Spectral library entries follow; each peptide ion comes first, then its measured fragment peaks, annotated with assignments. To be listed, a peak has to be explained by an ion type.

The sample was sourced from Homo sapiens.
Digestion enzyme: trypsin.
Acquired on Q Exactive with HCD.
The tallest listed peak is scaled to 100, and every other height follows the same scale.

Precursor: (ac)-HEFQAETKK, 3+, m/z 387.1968
- 84.046 (79) [imm. E-H2O]
- 84.082 (100) [imm. K-NH3]
- 101.072 (12) [imm. Q]
- 102.056 (22) [imm. E]
- 110.072 (13) [imm. H]
- 120.082 (32) [imm. F]
- 147.113 (15) [y1]
- 152.082 (26) [a1]
- 180.078 (3) [b1]
- 275.208 (3) [y2]
- 281.125 (6) [a2]
- 291.109 (15) [b2-H2O]
- 309.121 (22) [b2]
- 376.255 (10) [y3]
- 438.176 (7) [b3-H2O]
- 456.189 (16) [b3]
- 487.291 (8) [y4-H2O]
- 505.300 (5) [y4]
- 576.338 (6) [y5]
Posterior probability: 0.90

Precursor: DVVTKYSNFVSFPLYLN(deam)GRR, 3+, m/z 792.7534
- 173.130 (47) [internal VT-CO]
- 175.120 (44) [y1]
- 183.150 (11) [internal PL-CO]
- 187.109 (100) [a2]
- 194.626 (6) [y3^2]
- 201.124 (34) [internal VT]
- 202.083 (11) [internal SN]
- 211.145 (11) [internal PL]
- 215.104 (78) [b2]
- 230.151 (39) [internal TK]
- 247.144 (9) [internal FV]
- 314.174 (20) [b3]
- 349.153 (14) [internal SNF]
- 365.149 (5) [internal YSN]
- 371.216 (11) [y3-NH3]
- 388.244 (37) [y3]
- 415.220 (14) [b4]
- 495.283 (27) [y8^2]
- 568.820 (6) [y9^2]
- 602.320 (10) [internal PLYLN(deam)]
- 612.328 (13) [y10^2]
- 688.367 (11) [b6-H2O]
- 735.400 (14) [y12^2]
- 735.901 (16) [y12^2 M+1]
- 762.404 (12) [y6-NH3]
- 835.943 (49) [y14^2]
- 836.442 (58) [y14^2 M+1]
- 908.958 (15) [y15-NH3^2]
- 917.471 (95) [y15^2]
- 972.539 (33) [y8-NH3]
- 981.529 (28) [y16^2]
- 1023.546 (17) [y17-NH3^2]
- 1032.048 (47) [y17^2]
- 1032.546 (68) [y17^2 M+1]
- 1081.574 (10) [y18^2]
- 1082.081 (22) [y18^2 M+1]
- 1205.647 (16) [y10-H2O]
- 1206.637 (17) [y10-NH3]
Posterior probability: 0.99